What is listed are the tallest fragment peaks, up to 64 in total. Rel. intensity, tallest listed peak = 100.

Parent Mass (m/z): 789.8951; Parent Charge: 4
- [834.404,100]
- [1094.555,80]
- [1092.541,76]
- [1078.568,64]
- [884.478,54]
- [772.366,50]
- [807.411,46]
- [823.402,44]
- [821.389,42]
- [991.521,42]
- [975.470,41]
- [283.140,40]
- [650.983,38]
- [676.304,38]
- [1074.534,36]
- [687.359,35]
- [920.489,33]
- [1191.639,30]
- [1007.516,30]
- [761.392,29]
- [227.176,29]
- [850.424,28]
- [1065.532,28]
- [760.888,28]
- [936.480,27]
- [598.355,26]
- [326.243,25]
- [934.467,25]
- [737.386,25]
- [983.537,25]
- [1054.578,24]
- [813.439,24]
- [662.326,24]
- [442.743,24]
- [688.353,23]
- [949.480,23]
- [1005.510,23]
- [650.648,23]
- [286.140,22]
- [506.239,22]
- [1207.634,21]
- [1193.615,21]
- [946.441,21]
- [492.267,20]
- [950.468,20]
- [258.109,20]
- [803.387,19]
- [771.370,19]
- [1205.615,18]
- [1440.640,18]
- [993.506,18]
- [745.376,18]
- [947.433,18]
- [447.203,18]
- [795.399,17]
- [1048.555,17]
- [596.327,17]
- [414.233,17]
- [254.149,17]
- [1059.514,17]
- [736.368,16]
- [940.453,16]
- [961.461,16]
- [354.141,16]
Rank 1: KVADALTNAVAHVDDM(ox)PNALSALSDLHAH(ox)K
Confidence: unlikely, 15%
Runners-up: KVADALTNAVAHVDDM(ox)PNALSALSDLH(ox)AHK [unlikely, 15%]; another sequence or form [likely, 70%]
The site of the modification is ambiguous.
Neutral mass: 3155.551 Da
Ions assigned for the first candidate: 258.109 internal-ADA | 283.140 y2-NH3 | 286.140 internal-VAD | 414.233 b4 | 442.743 b9++ | 596.327 b12++ | 598.355 b6 | 650.648 b19+++ | 650.983 b19+++ 13C | 688.353 b20+++ | 736.368 y6 | 745.376 y14++ | 760.888 b15++ | 761.392 b15++ 13C | 813.439 b8 | 823.402 y7 | 834.404 b16++ | 884.478 b9 | 936.480 y8 | 975.470 b19++ | 983.537 b10 | 1007.516 y9 | 1054.578 b11 | 1094.555 y10 | 1191.639 b12 | 1207.634 y11

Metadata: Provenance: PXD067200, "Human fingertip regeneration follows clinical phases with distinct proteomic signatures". This sample is of Homo sapiens origin. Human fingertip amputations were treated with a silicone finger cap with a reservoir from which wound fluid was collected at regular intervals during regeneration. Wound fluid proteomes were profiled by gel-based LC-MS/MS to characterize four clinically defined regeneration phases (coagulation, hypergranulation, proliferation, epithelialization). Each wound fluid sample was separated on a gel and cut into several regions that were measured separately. Sample conditions: material: wound fluid; clinical group: fingertip amputation wound; treatment: silicone finger cap. The digesting enzyme was trypsin. The measurements were made on Q Exactive HF.